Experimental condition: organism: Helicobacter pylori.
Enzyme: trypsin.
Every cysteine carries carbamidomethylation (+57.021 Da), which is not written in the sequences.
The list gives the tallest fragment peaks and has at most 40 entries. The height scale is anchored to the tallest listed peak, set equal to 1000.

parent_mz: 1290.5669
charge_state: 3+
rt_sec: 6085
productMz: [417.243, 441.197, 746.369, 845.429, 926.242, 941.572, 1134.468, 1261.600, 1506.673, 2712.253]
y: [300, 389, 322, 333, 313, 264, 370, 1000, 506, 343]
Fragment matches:
y3	417.24
PDLD internal	441.20
y6	746.37
y7	845.43
y11	1261.60
y13	1506.67
Peptide: APTTENFSSDNPLADEPDLDYANMSAEEVEAEIER
ID confidence: 0.60
Neutral mass: 3868.679 Da